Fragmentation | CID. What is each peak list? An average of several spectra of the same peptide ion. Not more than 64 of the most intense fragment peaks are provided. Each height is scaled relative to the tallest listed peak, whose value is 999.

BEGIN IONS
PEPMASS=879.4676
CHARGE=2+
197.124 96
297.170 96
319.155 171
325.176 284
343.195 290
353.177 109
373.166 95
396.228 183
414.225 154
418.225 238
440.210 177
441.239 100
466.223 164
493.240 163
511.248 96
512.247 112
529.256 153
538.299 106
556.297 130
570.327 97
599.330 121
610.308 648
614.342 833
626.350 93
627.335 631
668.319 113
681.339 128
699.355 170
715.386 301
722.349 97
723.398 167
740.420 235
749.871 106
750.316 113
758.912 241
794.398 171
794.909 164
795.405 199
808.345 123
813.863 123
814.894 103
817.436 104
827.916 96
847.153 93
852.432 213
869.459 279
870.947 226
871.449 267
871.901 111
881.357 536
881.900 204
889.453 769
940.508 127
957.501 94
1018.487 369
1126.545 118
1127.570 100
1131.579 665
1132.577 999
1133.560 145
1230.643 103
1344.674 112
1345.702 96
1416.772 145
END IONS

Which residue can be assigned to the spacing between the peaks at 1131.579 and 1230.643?
The two peaks differ by 99.064; this matches valine (V), residue mass 99.068.

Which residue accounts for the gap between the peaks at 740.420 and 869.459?
The spacing of 129.039 matches glutamate (E), whose residue mass is 129.043.

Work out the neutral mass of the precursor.
It is 1756.921 Da, since (m/z − 1.00728) × 2 gives that value.

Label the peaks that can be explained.
y6 at 614.342 | y9 at 889.453 | y11 at 1131.579 | b7-NH3 at 610.308 | b7 at 627.335 | y10 at 1018.487 | y7 at 715.386 | b4 at 343.195 | b4-H2O at 325.176 | b9 at 869.459 | y9-H2O at 871.449 | y4 at 418.225 | b8 at 740.420 | prec-NH3++ at 870.947 | b9-NH3 at 852.432 | y16++ M+2 at 795.405 | b5-H2O at 396.228 | y3 at 319.155 | y16++ at 794.398 | y14-H2O++ at 699.355 | b8-NH3 at 723.398 | y16++ M+1 at 794.909 | b5 at 414.225 | b12-H2O at 1126.545 | y13 at 1344.674 | y15-H2O++ at 749.871 | y12 at 1230.643 | int(PV) at 197.124 | b6-NH3 at 511.248 | int(SSTP) at 373.166

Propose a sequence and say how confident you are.
* AVATANVLESSTPVVDGK 99%

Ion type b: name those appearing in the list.
b4, b5, b7, b8 and b9.

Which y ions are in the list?
y3, y4, y6, y7, y9, y10, y11, y12, y13 and y16.

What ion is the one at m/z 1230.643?
The peak at m/z 1230.643 is y12: the last 12 residues (VLESSTPVVDGK), charge 1+.